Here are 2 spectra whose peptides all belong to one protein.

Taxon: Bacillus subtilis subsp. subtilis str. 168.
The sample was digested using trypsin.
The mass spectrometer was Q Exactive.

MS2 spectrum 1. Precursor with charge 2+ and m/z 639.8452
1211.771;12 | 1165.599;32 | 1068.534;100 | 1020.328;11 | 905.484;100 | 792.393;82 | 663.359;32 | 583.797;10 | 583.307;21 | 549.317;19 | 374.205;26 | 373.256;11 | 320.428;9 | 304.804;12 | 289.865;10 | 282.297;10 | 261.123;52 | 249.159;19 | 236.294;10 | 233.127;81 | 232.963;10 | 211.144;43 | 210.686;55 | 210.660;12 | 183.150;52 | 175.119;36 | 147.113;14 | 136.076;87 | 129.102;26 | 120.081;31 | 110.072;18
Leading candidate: LPYLENGIGFR (0.99)
Ions assigned:
immonium F	120.08
immonium Y	136.08
y1+	175.12
a2+	183.15
b2+	211.14
internal PY-CO	233.13
internal PY	261.12
b3+	374.21
y5+	549.32
y10++	583.31
y6+	663.36
y7+	792.39
y8+	905.48
y9+	1068.53
y10+	1165.60

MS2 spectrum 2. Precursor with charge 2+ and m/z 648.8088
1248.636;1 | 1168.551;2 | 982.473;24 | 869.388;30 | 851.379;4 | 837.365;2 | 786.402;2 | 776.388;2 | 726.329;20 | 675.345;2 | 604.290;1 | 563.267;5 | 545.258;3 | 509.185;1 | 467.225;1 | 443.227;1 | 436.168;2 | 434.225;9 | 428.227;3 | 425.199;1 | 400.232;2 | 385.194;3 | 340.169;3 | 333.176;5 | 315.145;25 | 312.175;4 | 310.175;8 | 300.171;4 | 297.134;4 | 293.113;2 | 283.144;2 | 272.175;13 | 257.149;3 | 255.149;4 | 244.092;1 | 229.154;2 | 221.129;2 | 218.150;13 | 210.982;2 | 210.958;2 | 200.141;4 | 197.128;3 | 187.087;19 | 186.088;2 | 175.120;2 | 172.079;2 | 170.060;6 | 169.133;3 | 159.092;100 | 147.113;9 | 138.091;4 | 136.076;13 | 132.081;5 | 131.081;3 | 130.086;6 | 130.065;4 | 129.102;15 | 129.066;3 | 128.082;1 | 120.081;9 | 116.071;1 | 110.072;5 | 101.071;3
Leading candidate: GAWLE(me)YETDAK (0.90)
Ions assigned:
a2+	101.07
b2+	129.07
y1-H2O+	129.10
y1-NH3+	130.09
immonium Y	136.08
y1+	147.11
immonium W	159.09
y2-H2O+	200.14
y2+	218.15
internal LE(me)-CO	229.15
internal LE(me)	257.15
internal WL-CO	272.18
internal YE	293.11
b3-H2O+	297.13
internal WL	300.17
b3+	315.15
y3+	333.18
a4+	400.23
b4+	428.23
y4+	434.23
internal E(me)YE	436.17
internal WLE(me)	443.23
internal YETD	509.19
y5-H2O+	545.26
y5+	563.27
y6+	726.33
y7-H2O+	851.38
y7+	869.39
y8+	982.47
y9+	1168.55

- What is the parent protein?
  DNA-directed RNA polymerase subunit beta (rpoB, P37870).

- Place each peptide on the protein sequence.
  GAWLEYETDAK (167-177), LPYLENGIGFR (319-329).

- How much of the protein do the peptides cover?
  2% of the protein: 22 of 1193 residues.